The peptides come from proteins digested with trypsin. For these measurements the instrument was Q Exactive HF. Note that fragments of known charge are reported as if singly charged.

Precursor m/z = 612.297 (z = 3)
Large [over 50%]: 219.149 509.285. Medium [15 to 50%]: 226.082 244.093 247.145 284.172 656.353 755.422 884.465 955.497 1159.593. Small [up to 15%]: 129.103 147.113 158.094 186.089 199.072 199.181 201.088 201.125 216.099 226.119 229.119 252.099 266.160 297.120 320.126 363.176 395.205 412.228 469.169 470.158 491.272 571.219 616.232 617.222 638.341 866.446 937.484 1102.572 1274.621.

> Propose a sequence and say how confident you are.
FVENADGFAEVFPQHK (confidence 99%)

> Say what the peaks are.
y1-H2O (129.103), y1 (147.113), internal NA-CO (158.094), internal NA (186.089), internal AE (201.088), internal VE-CO (201.125), internal EN-CO (216.099), a2 (219.149), internal EN-H2O (226.082), internal PQ (226.119), internal VE (229.119), internal EN (244.093), b2 (247.145), y2-H2O (266.160), y2 (284.172), internal DGF (320.126), internal PQH (363.176), y3-NH3 (395.205), y3 (412.228), y4-H2O (491.272), y4 (509.285), y5 (656.353), y6 (755.422), y7-H2O (866.446), y7 (884.465), y8-H2O (937.484), y8 (955.497), y9 (1102.572), y10 (1159.593), y11 (1274.621)

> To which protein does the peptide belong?
Plasma membrane ATPase 1 (PMA1, P05030, Saccharomyces cerevisiae), residues 600 to 615; it is shared, with other genes numbering 1.

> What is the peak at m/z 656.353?
The ion at m/z 656.353 is y5, corresponding to the last 5 residues (FPQHK), charge 1+.

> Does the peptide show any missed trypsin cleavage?
None were missed.

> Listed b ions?
b2.